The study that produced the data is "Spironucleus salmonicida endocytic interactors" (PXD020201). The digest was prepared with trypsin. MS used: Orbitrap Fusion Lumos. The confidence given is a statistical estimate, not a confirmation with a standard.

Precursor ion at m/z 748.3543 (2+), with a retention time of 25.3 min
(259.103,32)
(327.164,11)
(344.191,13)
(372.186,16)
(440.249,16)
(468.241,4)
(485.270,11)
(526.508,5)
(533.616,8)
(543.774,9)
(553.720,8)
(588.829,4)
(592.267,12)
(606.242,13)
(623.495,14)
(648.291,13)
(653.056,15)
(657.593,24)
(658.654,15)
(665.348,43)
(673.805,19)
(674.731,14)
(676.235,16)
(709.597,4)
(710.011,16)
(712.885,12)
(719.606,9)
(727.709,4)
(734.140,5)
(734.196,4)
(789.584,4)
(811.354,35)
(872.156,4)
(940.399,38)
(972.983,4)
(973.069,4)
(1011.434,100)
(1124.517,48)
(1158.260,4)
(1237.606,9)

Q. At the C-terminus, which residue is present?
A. Residue: arginine (R).

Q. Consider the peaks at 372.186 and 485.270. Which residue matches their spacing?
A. Observed 113.084, residue mass 113.084, matched to leucine or isoleucine (L/I).

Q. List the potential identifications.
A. SGNLLAEYEEQSR (prob. 99%)

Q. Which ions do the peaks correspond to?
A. 648.291: y5, 811.354: y6, 940.399: y7, 1011.434: y8, 1124.517: y9, 1237.606: y10, 259.103: b3, 372.186: b4, 485.270: b5, 468.241: b5-NH3, 344.191: a4

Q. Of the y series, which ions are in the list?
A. y5, y6, y7, y8, y9 and y10.